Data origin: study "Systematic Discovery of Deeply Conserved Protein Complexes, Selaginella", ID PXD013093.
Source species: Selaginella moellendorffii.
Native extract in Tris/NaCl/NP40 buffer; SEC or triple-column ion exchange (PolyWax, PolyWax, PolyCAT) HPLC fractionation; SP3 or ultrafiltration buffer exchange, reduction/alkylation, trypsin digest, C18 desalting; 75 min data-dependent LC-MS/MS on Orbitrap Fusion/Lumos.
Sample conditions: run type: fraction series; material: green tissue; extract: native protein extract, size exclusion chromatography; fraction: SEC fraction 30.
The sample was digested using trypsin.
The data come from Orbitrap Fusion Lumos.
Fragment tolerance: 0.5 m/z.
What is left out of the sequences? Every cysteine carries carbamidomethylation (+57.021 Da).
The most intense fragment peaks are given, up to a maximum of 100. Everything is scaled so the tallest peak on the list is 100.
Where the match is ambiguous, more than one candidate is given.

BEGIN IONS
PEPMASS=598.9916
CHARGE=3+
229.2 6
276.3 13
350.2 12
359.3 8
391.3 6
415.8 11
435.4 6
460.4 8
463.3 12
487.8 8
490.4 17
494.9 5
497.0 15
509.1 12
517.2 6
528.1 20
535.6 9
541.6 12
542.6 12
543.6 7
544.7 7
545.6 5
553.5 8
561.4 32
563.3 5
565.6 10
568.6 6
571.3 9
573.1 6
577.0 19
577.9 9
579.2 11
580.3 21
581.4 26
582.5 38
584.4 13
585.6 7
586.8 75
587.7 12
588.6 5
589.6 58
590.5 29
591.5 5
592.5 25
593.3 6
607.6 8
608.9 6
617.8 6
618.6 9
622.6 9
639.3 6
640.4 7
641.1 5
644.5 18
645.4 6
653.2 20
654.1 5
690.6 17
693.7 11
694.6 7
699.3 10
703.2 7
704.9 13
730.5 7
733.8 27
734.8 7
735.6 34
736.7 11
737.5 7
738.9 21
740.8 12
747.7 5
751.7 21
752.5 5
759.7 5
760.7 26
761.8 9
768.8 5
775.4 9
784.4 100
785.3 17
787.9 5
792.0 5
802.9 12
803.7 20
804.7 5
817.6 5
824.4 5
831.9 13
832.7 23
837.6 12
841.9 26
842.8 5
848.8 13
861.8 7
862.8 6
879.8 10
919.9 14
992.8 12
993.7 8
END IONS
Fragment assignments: 229.2 -> b2, 276.3 -> y2, 391.3 -> y3, 490.4 -> y4, 497.0 -> b9^2, 553.5 -> b10^2, 561.4 -> y5, 690.6 -> y6, 703.2 -> b13^2, 704.9 -> y12^2, 733.8 -> y13^2, 760.7 -> b14^2, 784.4 -> y14^2, 803.7 -> y7, 804.7 -> y7 M+1, 841.9 -> y15^2, 879.8 -> b8, 992.8 -> b9, 993.7 -> b9 M+1
Candidate peptides:
  IDTGEIHLILEAVDTR, low
  IDTGEIHLLLEAVDTR, low
Leucine and isoleucine cannot be told apart here.
Neutral mass: 1793.953 Da